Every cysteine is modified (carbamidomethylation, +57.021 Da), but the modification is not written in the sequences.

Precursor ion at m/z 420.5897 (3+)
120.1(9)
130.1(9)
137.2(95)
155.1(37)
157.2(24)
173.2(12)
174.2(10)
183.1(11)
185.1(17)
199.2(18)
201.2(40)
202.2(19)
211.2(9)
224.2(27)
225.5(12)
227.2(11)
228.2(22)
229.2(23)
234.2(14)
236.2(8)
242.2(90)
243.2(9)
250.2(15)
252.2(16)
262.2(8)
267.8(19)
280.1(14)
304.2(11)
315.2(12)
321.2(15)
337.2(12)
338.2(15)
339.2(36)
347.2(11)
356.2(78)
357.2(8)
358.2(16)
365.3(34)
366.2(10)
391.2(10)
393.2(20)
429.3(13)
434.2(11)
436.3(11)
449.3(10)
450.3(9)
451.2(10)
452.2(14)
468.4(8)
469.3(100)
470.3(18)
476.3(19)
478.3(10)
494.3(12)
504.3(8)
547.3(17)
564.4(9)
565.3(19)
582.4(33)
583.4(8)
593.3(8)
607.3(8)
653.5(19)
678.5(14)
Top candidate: LK[Label:13C(6)15N(2)]DLEALLNSK[Label:13C(6)15N(2)], probability 0.99
Mods: a heavy SILAC label on K2 and a heavy SILAC label on K11
Molecular formula: C43[13C]12H98N10[15N]4O18
Calculated monoisotopic mass: 1258.7468 Da
Precursor error: +0.4 ppm
Matched intensity: 52%
Protein: Prelamin-A/C (LMNA, P02545)
Protein positions: 134-144
Organism: Homo sapiens
Measured neutral mass: 1258.747 Da
Order not fixed by the main ion series: L1-K2
Fragment assignments:
469.3 → y4
137.2 → y1-H2O
242.2 → y2
356.2 → y3
155.1 → y1
365.3 → b3
582.4 → y5
224.2 → y2-H2O
653.5 → y6
470.3 → y4 isotope
250.2 → b2
338.2 → y3-H2O
678.5 → b6
337.2 → a3
347.2 → b3-H2O
183.1 → b3++
304.2 → b5++
366.2 → b3 isotope
478.3 → b4
583.4 → y5 isotope
607.3 → b5
357.2 → y3 isotope

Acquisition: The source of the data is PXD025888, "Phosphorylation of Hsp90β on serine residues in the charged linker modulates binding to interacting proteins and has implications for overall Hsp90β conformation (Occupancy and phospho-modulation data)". Derived from Homo sapiens. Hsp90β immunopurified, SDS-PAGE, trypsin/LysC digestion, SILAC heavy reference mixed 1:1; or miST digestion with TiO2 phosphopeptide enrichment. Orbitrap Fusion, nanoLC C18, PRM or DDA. Spectrometer: Orbitrap Fusion. Fragments were measured at unit resolution, so match them within 0.5 m/z.